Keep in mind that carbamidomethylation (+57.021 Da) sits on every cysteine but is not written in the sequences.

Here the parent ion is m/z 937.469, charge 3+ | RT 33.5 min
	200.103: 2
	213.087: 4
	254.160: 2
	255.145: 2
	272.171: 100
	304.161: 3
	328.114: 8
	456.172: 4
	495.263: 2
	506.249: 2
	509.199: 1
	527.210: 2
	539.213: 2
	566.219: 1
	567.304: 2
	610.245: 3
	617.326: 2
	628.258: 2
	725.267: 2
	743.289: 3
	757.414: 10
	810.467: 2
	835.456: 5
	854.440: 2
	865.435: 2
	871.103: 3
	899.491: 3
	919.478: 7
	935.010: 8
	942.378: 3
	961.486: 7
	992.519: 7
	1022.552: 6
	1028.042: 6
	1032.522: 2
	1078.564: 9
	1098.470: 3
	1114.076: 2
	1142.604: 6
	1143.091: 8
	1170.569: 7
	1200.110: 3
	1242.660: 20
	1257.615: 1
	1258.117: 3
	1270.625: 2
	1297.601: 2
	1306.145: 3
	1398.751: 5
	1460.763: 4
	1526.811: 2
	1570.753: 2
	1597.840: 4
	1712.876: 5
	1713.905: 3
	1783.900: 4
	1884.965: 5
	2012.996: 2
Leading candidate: AGAPDDGATADAQGVPLAPSVTAPHRDPR
Estimated confidence: good
Modifications: none; Molecular formula: C118H188N38O42; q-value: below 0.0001; Organism: Frankia alni; Order not fixed by the main ion series: A1-A3, G14-V15, P16-D27, P28-R29
Fragment matches:
y2	272.171
y14++	757.414
y21++	1078.564
y18++	935.010
PDD internal	328.114
y19++	992.519
y23++	1142.604
y20++	1028.042
y13-H2O	1398.751
y16++	835.456
PD internal	213.087
PDDGA internal	456.172
y26+++	871.103
y24++	1200.110
b11	942.378
y17++	899.491
y26++	1306.145
y22++	1114.076
y2-H2O	254.160
PHRD internal	506.249
b6	527.210
y2-NH3	255.145
b3	200.103
y25++	1257.615
b6-H2O	509.199
b7-H2O	566.219

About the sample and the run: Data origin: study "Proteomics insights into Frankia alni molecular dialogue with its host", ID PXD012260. Sample: Frankia alni ACN14a. Sample details: strain: ACN14a. The proteins underwent trypsin digestion. Instrument for these spectra: Q Exactive.